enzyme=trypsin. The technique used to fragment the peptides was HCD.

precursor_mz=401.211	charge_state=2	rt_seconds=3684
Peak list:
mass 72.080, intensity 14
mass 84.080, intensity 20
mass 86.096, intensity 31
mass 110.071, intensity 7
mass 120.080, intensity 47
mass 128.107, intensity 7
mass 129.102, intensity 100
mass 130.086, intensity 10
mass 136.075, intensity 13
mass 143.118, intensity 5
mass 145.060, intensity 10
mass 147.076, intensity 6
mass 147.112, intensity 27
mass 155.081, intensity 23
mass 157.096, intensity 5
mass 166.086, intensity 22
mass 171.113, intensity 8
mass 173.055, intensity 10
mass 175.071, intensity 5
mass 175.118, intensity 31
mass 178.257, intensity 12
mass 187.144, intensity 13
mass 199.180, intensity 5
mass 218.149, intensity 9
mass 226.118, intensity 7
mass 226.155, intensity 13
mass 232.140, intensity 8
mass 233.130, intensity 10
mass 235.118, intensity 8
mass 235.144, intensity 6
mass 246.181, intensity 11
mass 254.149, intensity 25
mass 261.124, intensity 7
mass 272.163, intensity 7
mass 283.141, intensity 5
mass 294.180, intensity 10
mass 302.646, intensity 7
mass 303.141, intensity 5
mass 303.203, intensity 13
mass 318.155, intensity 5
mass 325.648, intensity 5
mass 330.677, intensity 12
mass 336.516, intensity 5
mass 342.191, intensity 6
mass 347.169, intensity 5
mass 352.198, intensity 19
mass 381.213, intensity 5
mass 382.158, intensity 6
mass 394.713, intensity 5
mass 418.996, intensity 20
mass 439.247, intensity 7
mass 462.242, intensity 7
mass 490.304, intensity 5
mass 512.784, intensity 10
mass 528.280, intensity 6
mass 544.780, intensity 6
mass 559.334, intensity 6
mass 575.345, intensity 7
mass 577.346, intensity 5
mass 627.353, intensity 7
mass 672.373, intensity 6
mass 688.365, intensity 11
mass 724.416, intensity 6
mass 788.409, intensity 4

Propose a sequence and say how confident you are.
* SSVFYAK 95%

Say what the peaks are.
imm. V 72.080 | imm. K-NH3 84.080 | imm. F 120.080 | y1-H2O 129.102 | y1-NH3 130.086 | imm. Y 136.075 | a2 147.076 | y1 147.112 | b2 175.071 | y2 218.149 | y3 381.213 | y4 528.280 | y5 627.353

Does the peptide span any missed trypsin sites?
No missed cleavages.

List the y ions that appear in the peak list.
y1, y2, y3, y4 and y5.

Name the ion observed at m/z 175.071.
Ion: b2. m/z: 175.071. Corresponds to the first 2 residues (SS), charge 1+.

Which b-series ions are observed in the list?
b2.